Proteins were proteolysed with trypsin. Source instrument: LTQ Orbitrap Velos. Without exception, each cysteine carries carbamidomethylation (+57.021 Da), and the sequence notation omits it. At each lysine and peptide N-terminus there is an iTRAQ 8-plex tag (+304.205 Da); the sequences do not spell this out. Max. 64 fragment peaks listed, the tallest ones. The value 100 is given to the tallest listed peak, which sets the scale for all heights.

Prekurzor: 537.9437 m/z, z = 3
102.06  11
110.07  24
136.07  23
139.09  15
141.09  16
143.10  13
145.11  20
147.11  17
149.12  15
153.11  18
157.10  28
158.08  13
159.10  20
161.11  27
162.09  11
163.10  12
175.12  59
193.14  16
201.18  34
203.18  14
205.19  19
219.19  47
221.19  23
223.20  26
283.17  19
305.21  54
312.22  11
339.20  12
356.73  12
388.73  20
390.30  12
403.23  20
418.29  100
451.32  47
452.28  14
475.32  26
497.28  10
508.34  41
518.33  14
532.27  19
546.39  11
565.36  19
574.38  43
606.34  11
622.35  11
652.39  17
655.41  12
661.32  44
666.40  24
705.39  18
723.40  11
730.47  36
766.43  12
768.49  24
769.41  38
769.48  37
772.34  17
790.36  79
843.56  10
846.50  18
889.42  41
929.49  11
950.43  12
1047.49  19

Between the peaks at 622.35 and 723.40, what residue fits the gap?
Spacing 101.05 -> threonine (T), residue mass 101.05.

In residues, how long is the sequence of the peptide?
It contains 11 residues.

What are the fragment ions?
175.12,y1
403.23,y3
532.27,y4
661.32,y5
790.36,y6
889.42,y7
1047.49,y9
418.29,b1
622.35,b3
723.40,b4
772.34,y6-H2O
705.39,b4-H2O
390.30,a1
102.06,immonium E

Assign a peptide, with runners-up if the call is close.
IM[+15.9949]GTVEEEVER
P(correct): 99%
Competing matches: nothing close

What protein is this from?
AAA+ ATPase domain-containing protein (PHATRDRAFT_17504, B7FPI1), residues 590 to 600.

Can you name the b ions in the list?
b1, b3 and b4.